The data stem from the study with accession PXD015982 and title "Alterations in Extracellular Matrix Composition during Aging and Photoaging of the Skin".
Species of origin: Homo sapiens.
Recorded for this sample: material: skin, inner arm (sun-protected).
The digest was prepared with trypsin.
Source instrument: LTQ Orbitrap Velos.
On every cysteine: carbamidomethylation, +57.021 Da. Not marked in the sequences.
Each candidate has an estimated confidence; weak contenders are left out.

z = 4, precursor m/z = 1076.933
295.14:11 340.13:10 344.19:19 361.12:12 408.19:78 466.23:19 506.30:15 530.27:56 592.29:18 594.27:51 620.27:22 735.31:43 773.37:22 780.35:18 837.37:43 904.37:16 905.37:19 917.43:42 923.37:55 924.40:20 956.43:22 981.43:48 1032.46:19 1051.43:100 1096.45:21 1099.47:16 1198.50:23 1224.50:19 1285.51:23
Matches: {"FFTSHN[Deamidated]GMQFSTWDNDNDKFEGNCAEQDGSGWWM[Oxidation]NK": "75%", "FFTSHN[Deamidated]GMQFSTWDNDNDKFEGNCAEQDGSGWW[Oxidation]MNK": "10%", "other": "15%"}
Source protein: Fibrinogen gamma chain (FGG, P02679)
Peaks accounted for for the leading candidate: b_9 (1051.43); y_3 (408.19); y_4-CH4SO (530.27); b_8 (923.37); y_4 (594.27); y_8 (981.43); b_6 (735.31); y_6 (837.37); y_8-CH4SO (917.43); b_10 (1198.50); b_11 (1285.51); y_6-CH4SO (773.37); b_5 (620.27); y_9 (1096.45); y_7 (924.40); y_10 (1224.50); y_9-CH4SO (1032.46); b_8-H2O (905.37); y_3-CH4SO (344.19); y_5 (780.35); int CAE (361.12); b_2 (295.14)